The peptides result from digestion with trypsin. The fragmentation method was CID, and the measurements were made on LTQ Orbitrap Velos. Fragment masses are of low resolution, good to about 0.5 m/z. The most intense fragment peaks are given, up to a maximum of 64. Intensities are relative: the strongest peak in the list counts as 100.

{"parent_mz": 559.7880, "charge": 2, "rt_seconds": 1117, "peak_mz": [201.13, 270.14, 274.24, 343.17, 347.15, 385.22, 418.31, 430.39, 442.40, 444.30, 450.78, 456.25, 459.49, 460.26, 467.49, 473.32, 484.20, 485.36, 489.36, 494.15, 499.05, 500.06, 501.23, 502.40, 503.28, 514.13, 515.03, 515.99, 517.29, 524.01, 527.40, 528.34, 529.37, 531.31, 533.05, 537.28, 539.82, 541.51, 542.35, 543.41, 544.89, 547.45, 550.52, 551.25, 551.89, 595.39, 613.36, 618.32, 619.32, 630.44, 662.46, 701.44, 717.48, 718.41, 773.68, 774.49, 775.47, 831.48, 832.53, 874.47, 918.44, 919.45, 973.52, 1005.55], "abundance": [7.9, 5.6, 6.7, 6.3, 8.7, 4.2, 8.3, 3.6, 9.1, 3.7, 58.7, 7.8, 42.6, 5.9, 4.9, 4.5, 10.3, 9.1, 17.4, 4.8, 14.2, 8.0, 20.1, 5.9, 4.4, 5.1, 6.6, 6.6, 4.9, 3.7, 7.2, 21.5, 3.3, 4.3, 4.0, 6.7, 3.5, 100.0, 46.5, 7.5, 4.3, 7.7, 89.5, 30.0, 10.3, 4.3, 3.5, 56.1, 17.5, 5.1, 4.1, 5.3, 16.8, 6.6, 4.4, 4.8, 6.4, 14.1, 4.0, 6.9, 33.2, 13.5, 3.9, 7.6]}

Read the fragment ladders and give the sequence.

The precursor, m/z 559.7880 with charge state 2+, has neutral mass 1117.561 Da.

y series, reading in from the C-terminus, initial value water plus a proton (19.018):
y? 347.15: +328.13 = residues not identified by this step
y? 418.31: +71.16 = A
y? 489.36: +71.05 = A
y? 618.32: +128.96 = E
y? 717.48: +99.16 = V
y? 831.48: +114.00 = N
y? 918.44: +86.96 = S
y? 1005.55: +87.11 = S
From the last y ion to the intact peptide (MH+): 113.02 = L/I

Reading the b ions from the N-terminus, with a proton (1.007) as the start:
b2 201.13: +200.12 = a gap that fits A + E, or C + P, or L/I + S, or T + V (order open)
b? 501.23: +300.10 = a gap that fits H + Y, or N + W (order open)
b? 630.44: +129.21 = E
b? 701.44: +71.00 = A

Combined: LSSNVEAA<328.13>. These steps give only the mass of each gap. Any L could be I.

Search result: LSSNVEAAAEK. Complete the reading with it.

328.13 Da is AEK, whose residues add up to 328.175.
The peptide's calculated mass is 1117.562 Da.

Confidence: 0.99
Assigned peaks:
m/z 347.15: y3 +AEK
m/z 418.31: y4 +A
m/z 489.36: y5 +A
m/z 618.32: y6 +E
m/z 717.48: y7 +V
m/z 831.48: y8 +N
m/z 918.44: y9 +S
m/z 459.49: y9(2+)
m/z 1005.55: y10 +S
m/z 201.13: b2 +LS
m/z 501.23: b5 +SNV
m/z 630.44: b6 +E
m/z 701.44: b7 +A
m/z 270.14: b3-18
m/z 385.22: b4-17
m/z 484.20: b5-17
m/z 613.36: b6-17
m/z 473.32: a5
m/z 550.52: precursor-18(2+)
m/z 502.40: b5 isotope
m/z 619.32: y6 isotope
m/z 718.41: y7 isotope
m/z 832.53: y8 isotope
m/z 919.45: y9 isotope